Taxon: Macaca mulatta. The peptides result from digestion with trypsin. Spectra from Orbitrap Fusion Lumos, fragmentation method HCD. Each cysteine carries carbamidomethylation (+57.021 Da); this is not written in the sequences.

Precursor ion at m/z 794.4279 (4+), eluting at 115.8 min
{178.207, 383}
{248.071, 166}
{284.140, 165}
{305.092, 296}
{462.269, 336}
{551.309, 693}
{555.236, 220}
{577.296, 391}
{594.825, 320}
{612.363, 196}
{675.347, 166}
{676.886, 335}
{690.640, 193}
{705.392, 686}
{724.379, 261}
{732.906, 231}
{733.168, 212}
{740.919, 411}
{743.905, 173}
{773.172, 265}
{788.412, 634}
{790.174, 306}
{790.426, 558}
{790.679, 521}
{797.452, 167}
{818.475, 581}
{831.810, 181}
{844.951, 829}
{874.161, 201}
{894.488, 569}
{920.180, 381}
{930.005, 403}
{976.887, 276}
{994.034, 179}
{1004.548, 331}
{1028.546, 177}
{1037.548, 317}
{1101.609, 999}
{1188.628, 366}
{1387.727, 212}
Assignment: SCGLHQLLRGPEVQLVAQSPWLKDSLSR
Estimated confidence: almost certain, 99%
Mods: only the fixed ones
Elemental formula: C139H228N42O41S
Calculated monoisotopic mass: 3173.6768 Da
Mass error: +1.8 ppm
Matched intensity: 74%
Cleavages seen: 15 of 27
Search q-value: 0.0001
Order not fixed by the main ion series: S1-C2, L4-H5, Q6-V13, S25-R28
Marked peaks:
462.27  y4
577.30  y5
705.39  y6
818.48  y7
1004.55  y8
1101.61  y9
551.31  y9^2
594.83  y10^2
1387.73  y12
743.91  y13^2
874.16  y23^3
248.07  b2
305.09  b3
555.24  b5
724.38  b13^2
788.41  b14^2
844.95  b15^2
894.49  b16^2
930.01  b17^2
994.03  b18^2
1037.55  b19^2
1028.55  b19-H2O^2
790.17  precursor-NH3^4
284.14  PW internal
790.43  precursor-NH3^4 isotope
790.68  precursor-NH3^4 2nd isotope